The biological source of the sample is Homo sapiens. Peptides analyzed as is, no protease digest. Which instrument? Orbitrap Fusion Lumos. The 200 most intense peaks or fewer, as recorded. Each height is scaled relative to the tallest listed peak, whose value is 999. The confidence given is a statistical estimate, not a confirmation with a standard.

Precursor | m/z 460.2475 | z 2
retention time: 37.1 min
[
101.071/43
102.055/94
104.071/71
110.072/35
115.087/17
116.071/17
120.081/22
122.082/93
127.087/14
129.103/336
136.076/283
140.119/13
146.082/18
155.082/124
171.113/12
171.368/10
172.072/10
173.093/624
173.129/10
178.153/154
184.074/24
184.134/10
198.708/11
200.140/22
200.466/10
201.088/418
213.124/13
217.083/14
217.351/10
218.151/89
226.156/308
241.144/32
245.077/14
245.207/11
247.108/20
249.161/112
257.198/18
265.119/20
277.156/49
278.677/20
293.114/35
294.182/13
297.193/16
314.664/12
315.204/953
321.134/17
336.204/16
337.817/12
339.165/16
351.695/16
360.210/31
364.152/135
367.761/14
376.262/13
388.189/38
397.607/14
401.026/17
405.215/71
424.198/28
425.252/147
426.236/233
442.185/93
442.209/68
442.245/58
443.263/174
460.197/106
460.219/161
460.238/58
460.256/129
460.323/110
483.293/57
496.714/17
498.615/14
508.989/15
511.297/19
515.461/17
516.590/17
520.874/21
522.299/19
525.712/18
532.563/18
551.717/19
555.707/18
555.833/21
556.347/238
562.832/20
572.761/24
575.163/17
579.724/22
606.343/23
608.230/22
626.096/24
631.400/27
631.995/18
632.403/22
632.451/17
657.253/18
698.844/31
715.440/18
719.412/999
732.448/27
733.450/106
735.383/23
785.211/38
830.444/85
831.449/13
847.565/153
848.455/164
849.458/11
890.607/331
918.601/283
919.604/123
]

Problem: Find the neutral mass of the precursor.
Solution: 918.480 Da, i.e. (m/z − 1.00728) × 2.

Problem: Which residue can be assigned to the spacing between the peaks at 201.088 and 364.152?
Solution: A difference of 163.064 is observed; it matches tyrosine (Y), residue mass 163.063.

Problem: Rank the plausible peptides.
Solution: AEYLQPKA
Certainty: very high

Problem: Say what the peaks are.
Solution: 218.151 [y2] | 315.204 [y3] | 443.263 [y4] | 556.347 [y5] | 278.677 [y5²⁺] | 719.412 [y6] | 360.210 [y6²⁺] | 848.455 [y7] | 201.088 [b2] | 364.152 [b3] | 830.444 [b7] | 200.140 [y2-H2O] | 297.193 [y3-H2O] | 425.252 [y4-H2O] | 426.236 [y4-NH3] | 351.695 [y6-NH3²⁺] | 173.093 [a2] | 226.156 [int. PK] | 249.161 [int. YL-CO] | 265.119 [int. EY-CO] | 277.156 [int. YL] | 293.114 [int. EY] | 405.215 [int. YLQ] | 101.071 [imm. Q] | 102.055 [imm. E] | 136.076 [imm. Y] | 831.449 [b7 13C] | 849.458 [y7 13C]

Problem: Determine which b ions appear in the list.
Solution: b2, b3 and b7.